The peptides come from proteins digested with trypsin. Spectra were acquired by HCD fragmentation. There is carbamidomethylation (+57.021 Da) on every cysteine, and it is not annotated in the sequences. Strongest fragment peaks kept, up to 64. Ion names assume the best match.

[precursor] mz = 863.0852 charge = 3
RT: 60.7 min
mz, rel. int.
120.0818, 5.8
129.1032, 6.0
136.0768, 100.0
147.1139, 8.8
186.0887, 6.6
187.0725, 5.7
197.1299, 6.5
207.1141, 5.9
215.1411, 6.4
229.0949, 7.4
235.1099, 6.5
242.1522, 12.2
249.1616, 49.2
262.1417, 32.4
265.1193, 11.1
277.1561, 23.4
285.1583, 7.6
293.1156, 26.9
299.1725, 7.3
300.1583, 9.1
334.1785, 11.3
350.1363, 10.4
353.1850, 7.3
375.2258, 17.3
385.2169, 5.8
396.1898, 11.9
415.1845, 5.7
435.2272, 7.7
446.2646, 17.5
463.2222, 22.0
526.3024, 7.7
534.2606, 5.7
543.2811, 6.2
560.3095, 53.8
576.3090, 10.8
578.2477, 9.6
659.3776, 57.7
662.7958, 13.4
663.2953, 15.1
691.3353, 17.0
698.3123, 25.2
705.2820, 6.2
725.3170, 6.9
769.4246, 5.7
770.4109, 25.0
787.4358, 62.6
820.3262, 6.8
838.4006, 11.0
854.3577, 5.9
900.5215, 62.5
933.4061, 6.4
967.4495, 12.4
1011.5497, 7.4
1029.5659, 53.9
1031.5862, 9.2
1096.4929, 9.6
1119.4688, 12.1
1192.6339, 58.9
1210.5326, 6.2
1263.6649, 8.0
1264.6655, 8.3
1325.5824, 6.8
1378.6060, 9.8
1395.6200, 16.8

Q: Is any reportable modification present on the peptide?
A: None.

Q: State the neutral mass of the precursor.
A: From (m/z − 1.00728) × 3 we get 2586.234 Da.

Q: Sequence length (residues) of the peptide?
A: Its length is 22 residues.

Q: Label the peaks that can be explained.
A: 120.0818 -> F immonium; 129.1032 -> y1-H2O; 136.0768 -> Y immonium; 147.1139 -> y1; 186.0887 -> internal NA; 187.0725 -> internal GE; 207.1141 -> internal AY-CO; 229.0949 -> internal NN; 235.1099 -> internal AY; 242.1522 -> internal IQ; 249.1616 -> a2; 262.1417 -> y2; 265.1193 -> internal YE-CO; 277.1561 -> b2; 285.1583 -> internal VNA; 293.1156 -> internal YE; 299.1725 -> internal NAI; 300.1583 -> internal GEL; 334.1785 -> b3; 350.1363 -> internal YGE; 375.2258 -> y3; 385.2169 -> y7-H2O++; 415.1845 -> internal GELD; 435.2272 -> a4; 446.2646 -> y4; 463.2222 -> b4; 534.2606 -> internal YEIQ; 543.2811 -> y5-NH3; 560.3095 -> y5; 576.3090 -> b5; 659.3776 -> y6; 691.3353 -> b6; 769.4246 -> y7-H2O; 770.4109 -> y7-NH3; 787.4358 -> y7; 838.4006 -> b7; 900.5215 -> y8; 967.4495 -> b8; 1011.5497 -> y9-H2O; 1029.5659 -> y9; 1096.4929 -> b9; 1192.6339 -> y10; 1210.5326 -> b10; 1263.6649 -> y11; 1264.6655 -> y11 M+1; 1395.6200 -> b12

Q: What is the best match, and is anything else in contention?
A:
1. IYGELDFEENNAYEIQVNAIDK [secure]

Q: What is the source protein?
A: Protocadherin alpha-12 (PCDHA12, Q9UN75), residues 304 to 325.

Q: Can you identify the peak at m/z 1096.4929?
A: m/z 1096.4929: b9, the first 9 residues (IYGELDFEE), charge 1+.